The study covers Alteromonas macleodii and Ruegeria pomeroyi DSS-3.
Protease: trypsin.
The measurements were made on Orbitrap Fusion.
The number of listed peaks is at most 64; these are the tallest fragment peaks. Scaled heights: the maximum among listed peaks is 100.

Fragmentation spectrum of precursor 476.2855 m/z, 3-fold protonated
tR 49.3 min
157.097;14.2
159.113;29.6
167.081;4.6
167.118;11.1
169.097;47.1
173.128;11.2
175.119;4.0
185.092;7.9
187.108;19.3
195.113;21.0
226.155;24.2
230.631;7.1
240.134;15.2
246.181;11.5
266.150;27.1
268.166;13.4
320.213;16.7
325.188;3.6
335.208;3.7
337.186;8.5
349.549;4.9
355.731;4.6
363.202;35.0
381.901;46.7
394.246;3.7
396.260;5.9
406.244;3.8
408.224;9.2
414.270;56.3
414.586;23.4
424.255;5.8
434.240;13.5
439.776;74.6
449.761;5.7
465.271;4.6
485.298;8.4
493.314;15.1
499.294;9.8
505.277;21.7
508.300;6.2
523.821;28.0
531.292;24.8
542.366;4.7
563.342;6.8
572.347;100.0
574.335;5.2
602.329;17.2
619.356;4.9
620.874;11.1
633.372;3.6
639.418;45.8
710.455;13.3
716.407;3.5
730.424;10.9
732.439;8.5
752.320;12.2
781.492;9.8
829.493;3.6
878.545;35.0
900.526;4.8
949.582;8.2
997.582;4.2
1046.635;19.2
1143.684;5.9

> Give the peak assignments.
- y12^2, 572.347
- y9^2, 439.776
- y4, 414.270
- b2-H2O, 169.097
- y12^3, 381.901
- y6, 639.418
- b4-H2O, 363.202
- y9, 878.545
- y3^2, 159.113
- y11^2, 523.821
- b3-H2O, 266.150
- b6-H2O, 531.292
- internal PK, 226.155
- internal PPAPAA, 505.277
- internal PP, 195.113
- b2, 187.108
- y11, 1046.635
- y6^2, 320.213
- internal APA, 240.134
- internal PKPAV, 493.314
- internal SP-CO, 157.097
- internal PPAPA, 434.240
- internal PAV, 268.166
- y7, 710.455
- y2, 246.181
- internal PP-CO, 167.118
- y13^2, 620.874
- y8, 781.492
- internal PAPAA, 408.224
- internal PAPA, 337.186
- y10, 949.582
- internal SP, 185.092
- y4-H2O, 396.260
- y12, 1143.684
- y5, 542.366
- internal SP-H2O, 167.081
- y7^2, 355.731
- internal APKP, 394.246

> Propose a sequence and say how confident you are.
- VSPPPAPAAPKPAVK: very strong